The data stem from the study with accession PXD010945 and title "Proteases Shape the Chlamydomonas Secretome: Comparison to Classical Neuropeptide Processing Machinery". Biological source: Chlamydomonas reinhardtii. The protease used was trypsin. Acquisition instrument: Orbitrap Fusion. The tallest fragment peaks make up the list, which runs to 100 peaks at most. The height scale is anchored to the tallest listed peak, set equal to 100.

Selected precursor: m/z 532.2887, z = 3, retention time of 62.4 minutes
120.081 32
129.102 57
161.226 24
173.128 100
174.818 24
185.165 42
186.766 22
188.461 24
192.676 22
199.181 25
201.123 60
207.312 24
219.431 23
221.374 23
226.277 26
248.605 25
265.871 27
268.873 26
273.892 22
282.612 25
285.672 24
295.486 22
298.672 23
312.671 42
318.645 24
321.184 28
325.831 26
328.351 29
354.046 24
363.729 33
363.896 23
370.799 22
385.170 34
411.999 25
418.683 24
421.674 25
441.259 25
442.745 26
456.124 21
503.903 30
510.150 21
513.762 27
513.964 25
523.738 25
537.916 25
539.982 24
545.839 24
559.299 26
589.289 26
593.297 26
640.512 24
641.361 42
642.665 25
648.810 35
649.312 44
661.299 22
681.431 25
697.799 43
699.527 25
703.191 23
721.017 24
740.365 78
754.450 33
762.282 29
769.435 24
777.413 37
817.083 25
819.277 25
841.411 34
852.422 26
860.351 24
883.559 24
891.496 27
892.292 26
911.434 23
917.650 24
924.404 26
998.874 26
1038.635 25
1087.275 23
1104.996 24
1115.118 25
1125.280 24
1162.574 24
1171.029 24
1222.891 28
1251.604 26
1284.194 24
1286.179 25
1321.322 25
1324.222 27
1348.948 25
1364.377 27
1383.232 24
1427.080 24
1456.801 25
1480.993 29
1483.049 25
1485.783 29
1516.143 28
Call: KKPATDLTFDM(+15.99)LAK
Certainty: 0.90
Elemental formula: C71H119N17O22S
Monoisotopic mass: 1593.8436 Da
Explained intensity: 17%
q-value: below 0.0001
Neutral mass: 1593.844 Da
Stretches of unproven order: P3-D6, M11-K14
Peak assignments: 120.08 (immonium F) | 129.10 (b2^2+) | 201.12 (y2-NH3) | 312.67 (b6-NH3^2+) | 321.18 (b6^2+) | 559.30 (b10^2+) | 593.30 (y5) | 641.36 (b6) | 740.37 (y6) | 754.45 (b7) | 777.41 (y7-CH4SO) | 841.41 (y7)